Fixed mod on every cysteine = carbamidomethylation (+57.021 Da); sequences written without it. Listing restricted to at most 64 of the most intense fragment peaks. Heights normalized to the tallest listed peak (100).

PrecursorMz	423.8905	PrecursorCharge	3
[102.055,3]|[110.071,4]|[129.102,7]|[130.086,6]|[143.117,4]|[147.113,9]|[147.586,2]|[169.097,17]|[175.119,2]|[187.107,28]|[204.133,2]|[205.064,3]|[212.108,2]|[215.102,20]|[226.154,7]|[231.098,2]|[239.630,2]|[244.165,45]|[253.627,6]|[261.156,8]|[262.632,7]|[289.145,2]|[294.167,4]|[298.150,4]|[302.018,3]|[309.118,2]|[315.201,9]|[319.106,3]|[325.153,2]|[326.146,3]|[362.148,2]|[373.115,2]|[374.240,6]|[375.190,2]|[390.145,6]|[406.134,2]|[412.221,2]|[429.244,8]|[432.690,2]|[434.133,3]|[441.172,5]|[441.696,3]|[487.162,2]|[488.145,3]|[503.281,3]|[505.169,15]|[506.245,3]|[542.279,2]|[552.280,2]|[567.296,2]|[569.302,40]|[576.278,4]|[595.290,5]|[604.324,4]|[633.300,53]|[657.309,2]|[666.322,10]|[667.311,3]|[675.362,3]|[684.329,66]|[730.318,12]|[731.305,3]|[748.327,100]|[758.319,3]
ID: RHETAATEIGGK
Match probability: 99%
PTMs: none
Error: +1.9 ppm
Share of listed intensity explained: 22%
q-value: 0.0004
Neutral mass: 1268.650 Da
Peak assignments:
[102.055,3] "imm. E"|[110.071,4] "imm. H"|[129.102,7] "y1-H2O"|[130.086,6] "y1-NH3"|[143.117,4] "?"|[147.113,9] "y1"|[147.586,2] "b2^2"|[169.097,17] "?"|[175.119,2] "?"|[187.107,28] "y2-NH3"|[204.133,2] "y2"|[205.064,3] "?"|[212.108,2] "b3^2"|[215.102,20] "?"|[226.154,7] "?"|[231.098,2] "?"|[239.630,2] "?"|[244.165,45] "?"|[253.627,6] "b4-H2O^2"|[261.156,8] "y3"|[262.632,7] "b4^2"|[289.145,2] "b5-H2O^2"|[294.167,4] "b2"|[298.150,4] "b5^2"|[302.018,3] "?"|[309.118,2] "?"|[315.201,9] "?"|[319.106,3] "?"|[325.153,2] "b6-NH3^2"|[326.146,3] "?"|[362.148,2] "?"|[373.115,2] "?"|[374.240,6] "y4"|[375.190,2] "b7-H2O^2"|[390.145,6] "?"|[406.134,2] "?"|[412.221,2] "?"|[429.244,8] "?"|[432.690,2] "?"|[434.133,3] "?"|[441.172,5] "?"|[441.696,3] "?"|[487.162,2] "?"|[488.145,3] "?"|[503.281,3] "y5"|[505.169,15] "?"|[506.245,3] "b4-H2O"|[542.279,2] "?"|[552.280,2] "?"|[567.296,2] "a5"|[569.302,40] "?"|[576.278,4] "?"|[595.290,5] "b5"|[604.324,4] "y6"|[633.300,53] "?"|[657.309,2] "?"|[666.322,10] "b6"|[667.311,3] "?"|[675.362,3] "y7"|[684.329,66] "?"|[730.318,12] "?"|[731.305,3] "?"|[748.327,100] "?"|[758.319,3] "?"

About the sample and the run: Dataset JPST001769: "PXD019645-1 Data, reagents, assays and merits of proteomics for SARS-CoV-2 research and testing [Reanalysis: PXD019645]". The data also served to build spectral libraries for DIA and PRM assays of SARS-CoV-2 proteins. Proteins were digested with trypsin. For these measurements the instrument was Orbitrap Fusion Lumos.